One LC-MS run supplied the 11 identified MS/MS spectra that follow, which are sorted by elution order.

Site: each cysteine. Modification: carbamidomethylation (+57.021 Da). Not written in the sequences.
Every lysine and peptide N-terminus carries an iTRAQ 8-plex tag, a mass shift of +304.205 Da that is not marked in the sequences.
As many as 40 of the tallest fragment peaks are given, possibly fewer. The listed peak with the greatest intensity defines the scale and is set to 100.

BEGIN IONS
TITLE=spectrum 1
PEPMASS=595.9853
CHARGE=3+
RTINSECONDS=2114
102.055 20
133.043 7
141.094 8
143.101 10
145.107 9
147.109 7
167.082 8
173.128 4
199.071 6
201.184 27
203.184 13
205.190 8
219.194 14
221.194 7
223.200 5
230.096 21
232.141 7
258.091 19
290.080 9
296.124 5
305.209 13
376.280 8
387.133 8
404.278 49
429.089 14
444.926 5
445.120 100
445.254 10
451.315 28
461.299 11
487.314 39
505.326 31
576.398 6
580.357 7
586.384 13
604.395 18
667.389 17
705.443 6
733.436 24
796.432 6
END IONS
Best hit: VTVEPCESEK
Posterior probability: 99%
Peak annotations: imm E = 102.06, imm C(cam) = 133.04, cleaved tag = 305.21, a1 = 376.28, int EPC = 387.13, b1 = 404.28, y1 = 451.32, b2-H2O = 487.31, b2 = 505.33, a3 = 576.40, y2 = 580.36, b3-H2O = 586.38, b3 = 604.40, y3 = 667.39, a4 = 705.44, b4 = 733.44, y4 = 796.43

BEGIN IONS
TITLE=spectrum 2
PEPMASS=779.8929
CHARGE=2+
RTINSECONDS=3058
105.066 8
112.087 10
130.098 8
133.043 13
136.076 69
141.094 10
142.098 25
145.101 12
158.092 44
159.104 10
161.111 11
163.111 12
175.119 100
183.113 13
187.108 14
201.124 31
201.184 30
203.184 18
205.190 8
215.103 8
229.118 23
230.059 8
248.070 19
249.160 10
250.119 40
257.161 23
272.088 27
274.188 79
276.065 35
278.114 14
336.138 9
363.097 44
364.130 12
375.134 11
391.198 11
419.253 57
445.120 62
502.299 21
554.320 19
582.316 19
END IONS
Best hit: NYLSCDVEVR
Posterior probability: 99%
Peak annotations: imm R-NH3 = 112.09, imm C(cam) = 133.04, imm Y = 136.08, y1-NH3 = 158.09, y1 = 175.12, int LS-H2O = 183.11, int DV-CO = 187.11, int LS = 201.12, int DV = 215.10, int VE = 229.12, int SC-H2O = 230.06, int SC = 248.07, y2-NH3 = 257.16, y2 = 274.19, int CD = 276.07, int SCD = 363.10, int CDV = 375.13, b1 = 419.25, y4 = 502.30, a2 = 554.32, b2 = 582.32

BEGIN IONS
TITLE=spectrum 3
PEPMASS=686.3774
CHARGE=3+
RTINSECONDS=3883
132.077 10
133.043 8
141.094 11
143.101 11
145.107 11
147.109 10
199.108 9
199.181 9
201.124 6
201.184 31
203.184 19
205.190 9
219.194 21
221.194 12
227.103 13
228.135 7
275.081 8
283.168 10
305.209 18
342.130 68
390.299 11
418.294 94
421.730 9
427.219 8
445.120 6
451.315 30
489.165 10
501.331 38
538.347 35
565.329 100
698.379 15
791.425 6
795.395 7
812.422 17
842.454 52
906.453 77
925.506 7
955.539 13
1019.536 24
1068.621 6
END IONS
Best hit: IM[+15.9949]PEDIIINCSK
Posterior probability: 99%
Peak annotations: imm C(cam) = 133.04, int PE-CO = 199.11, int PE = 227.10, int IN = 228.14, int NC = 275.08, cleaved tag = 305.21, int PED = 342.13, a1 = 390.30, b1 = 418.29, y1 = 451.32, int M[+15.9949]PED = 489.17, b2-CH4SO = 501.33, y2 = 538.35, b2 = 565.33, y3 = 698.38, b4 = 791.43, y4-NH3 = 795.40, y4 = 812.42, b5-CH4SO = 842.45, b5 = 906.45, y5 = 925.51, b6-CH4SO = 955.54, b6 = 1019.54, b7-CH4SO = 1068.62

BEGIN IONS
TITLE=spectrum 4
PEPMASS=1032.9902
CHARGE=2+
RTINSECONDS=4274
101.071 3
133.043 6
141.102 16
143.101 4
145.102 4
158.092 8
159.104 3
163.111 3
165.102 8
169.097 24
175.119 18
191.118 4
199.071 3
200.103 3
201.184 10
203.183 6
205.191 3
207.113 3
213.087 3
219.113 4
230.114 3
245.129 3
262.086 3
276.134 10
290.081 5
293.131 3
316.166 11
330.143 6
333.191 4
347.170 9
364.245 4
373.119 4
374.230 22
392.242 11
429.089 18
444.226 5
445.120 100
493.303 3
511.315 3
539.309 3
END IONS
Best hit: SFPAFQAFCETQGDR
Posterior probability: 90%
Peak annotations: imm Q = 101.07, imm C(cam) = 133.04, y1-NH3 = 158.09, y1 = 175.12, y3-NH3 = 330.14, y3 = 347.17, a1 = 364.25, b1 = 392.24, a2 = 511.32, b2 = 539.31

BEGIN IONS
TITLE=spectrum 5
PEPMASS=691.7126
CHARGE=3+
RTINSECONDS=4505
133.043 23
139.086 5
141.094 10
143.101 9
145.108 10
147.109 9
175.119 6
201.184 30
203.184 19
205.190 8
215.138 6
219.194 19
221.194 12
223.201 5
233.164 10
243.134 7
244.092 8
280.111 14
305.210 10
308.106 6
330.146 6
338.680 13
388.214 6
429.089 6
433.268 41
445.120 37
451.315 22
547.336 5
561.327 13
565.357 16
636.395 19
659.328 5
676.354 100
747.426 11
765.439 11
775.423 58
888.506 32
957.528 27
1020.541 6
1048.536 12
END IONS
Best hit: QQDVLCFLEANK
Posterior probability: 99%
Peak annotations: imm C(cam) = 133.04, int LE-CO = 215.14, int LE = 243.13, int QD = 244.09, int CF-CO = 280.11, cleaved tag = 305.21, int CF = 308.11, b1 = 433.27, y1 = 451.32, b2 = 561.33, y2 = 565.36, y3 = 636.40, b3-NH3 = 659.33, b3 = 676.35, y4-H2O = 747.43, y4 = 765.44, b4 = 775.42, b5 = 888.51, a6 = 1020.54, b6 = 1048.54

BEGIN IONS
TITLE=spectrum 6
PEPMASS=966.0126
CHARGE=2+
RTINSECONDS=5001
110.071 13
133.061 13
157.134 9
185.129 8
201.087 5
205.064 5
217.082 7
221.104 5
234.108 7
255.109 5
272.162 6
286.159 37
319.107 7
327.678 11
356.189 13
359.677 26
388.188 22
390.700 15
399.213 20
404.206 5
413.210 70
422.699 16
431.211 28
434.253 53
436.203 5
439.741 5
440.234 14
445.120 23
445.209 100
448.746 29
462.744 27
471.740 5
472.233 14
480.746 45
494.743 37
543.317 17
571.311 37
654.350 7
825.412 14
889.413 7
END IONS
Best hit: EHM[+15.9949]GNVVEALIALTN
Posterior probability: 90%
Peak annotations: imm H = 110.07, y1 = 133.06, y2-NH3 = 217.08, y2 = 234.11, b1 = 434.25, a2 = 543.32, b2 = 571.31, b3-CH4SO = 654.35, b5-CH4SO = 825.41, b5 = 889.41

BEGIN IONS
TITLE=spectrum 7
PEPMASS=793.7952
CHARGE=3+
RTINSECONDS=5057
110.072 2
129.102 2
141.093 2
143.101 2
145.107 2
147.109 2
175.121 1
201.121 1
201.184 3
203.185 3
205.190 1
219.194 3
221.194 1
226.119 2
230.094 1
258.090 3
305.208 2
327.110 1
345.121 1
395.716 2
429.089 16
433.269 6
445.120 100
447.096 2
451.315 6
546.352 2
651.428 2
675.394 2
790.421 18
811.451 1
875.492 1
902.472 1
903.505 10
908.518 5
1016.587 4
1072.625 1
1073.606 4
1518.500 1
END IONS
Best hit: QLEDLLGVSLVPCSLK
Posterior probability: 99%
Peak annotations: cleaved tag = 305.21, int PCS-H2O = 327.11, int PCS = 345.12, b1 = 433.27, y1 = 451.32, b2 = 546.35, y3 = 651.43, b3 = 675.39, b4 = 790.42, b5 = 903.51, y5 = 908.52, b6 = 1016.59, b7 = 1073.61

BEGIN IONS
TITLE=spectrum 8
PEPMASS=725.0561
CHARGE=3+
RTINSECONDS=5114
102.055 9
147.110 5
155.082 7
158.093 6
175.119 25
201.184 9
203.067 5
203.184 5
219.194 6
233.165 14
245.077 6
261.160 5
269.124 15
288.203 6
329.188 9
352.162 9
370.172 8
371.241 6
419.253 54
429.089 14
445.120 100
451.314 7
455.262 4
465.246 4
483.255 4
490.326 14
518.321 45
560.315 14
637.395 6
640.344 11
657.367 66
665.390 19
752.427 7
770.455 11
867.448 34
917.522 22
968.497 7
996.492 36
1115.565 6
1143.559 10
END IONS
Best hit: NVFSDEFIFLPGNTLR
Posterior probability: 99%
Peak annotations: imm E = 102.06, int PG = 155.08, y1-NH3 = 158.09, y1 = 175.12, int SD = 203.07, int FI-CO = 233.17, int DE = 245.08, int FI = 261.16, int PGN = 269.12, y2 = 288.20, y6++ = 329.19, int PGNT = 370.17, y3-H2O = 371.24, b1 = 419.25, int PGNTL = 483.26, a2 = 490.33, b2 = 518.32, y5 = 560.32, a3 = 637.40, y6-NH3 = 640.34, y6 = 657.37, b3 = 665.39, b4 = 752.43, y7 = 770.46, b5 = 867.45, y8 = 917.52, a6 = 968.50, b6 = 996.49, a7 = 1115.57, b7 = 1143.56

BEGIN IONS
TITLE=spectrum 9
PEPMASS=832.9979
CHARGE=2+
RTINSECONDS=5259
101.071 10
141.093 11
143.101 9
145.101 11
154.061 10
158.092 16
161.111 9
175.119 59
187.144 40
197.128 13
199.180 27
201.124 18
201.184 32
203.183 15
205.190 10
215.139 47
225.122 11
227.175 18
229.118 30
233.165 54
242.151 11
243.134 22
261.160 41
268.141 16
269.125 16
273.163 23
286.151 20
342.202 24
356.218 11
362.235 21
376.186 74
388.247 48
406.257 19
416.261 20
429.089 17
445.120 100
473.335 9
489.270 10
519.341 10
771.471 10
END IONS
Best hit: TIFLDLIELQR
Posterior probability: 99%
Peak annotations: imm Q = 101.07, y1-NH3 = 158.09, y1 = 175.12, y2-NH3 = 286.15, b1 = 406.26, y3 = 416.26, b2 = 519.34, y6 = 771.47

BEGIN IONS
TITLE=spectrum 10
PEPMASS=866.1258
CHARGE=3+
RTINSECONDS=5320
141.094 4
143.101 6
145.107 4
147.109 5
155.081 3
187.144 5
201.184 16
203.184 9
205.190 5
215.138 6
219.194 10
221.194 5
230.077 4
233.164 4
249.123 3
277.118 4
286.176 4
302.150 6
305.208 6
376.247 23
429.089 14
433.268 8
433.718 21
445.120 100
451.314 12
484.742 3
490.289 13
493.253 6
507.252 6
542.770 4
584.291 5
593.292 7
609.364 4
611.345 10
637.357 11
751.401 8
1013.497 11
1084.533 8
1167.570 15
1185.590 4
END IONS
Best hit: AGGFNDFATLAVIFEQCK
Posterior probability: 99%
Peak annotations: int ATL = 286.18, cleaved tag = 305.21, b1 = 376.25, b2 = 433.27, y1 = 451.31, b3 = 490.29, a4 = 609.36, y2 = 611.35, b4 = 637.36, b5 = 751.40, b7 = 1013.50, b8 = 1084.53, b9-H2O = 1167.57, b9 = 1185.59

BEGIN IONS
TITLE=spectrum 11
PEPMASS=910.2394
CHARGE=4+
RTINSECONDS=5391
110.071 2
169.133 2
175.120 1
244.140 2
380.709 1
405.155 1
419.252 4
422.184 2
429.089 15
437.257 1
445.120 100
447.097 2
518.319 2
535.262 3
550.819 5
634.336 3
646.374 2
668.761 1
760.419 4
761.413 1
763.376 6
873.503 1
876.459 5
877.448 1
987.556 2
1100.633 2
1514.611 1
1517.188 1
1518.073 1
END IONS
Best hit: NVQNINLFVVDEVHLIGGENGPVLEVICSR
Posterior probability: 90%
Peak annotations: imm H = 110.07, y1 = 175.12, y2-H2O = 244.14, y3-NH3 = 405.16, b1 = 419.25, y3 = 422.18, b2 = 518.32, y4 = 535.26, y5 = 634.34, b3 = 646.37, b4 = 760.42, b4 iso1 = 761.41, y6 = 763.38, b5 = 873.50, y7 = 876.46, y7 iso1 = 877.45, b6 = 987.56, b7 = 1100.63

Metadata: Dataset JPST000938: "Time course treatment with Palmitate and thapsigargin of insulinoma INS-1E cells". The sample was taken from Rattus rattus. The sample: material: INS-1E insulinoma cells; strain: INS-1E. Proteins were digested with trypsin. Recorded with HCD fragmentation (instrument: LTQ Orbitrap Velos).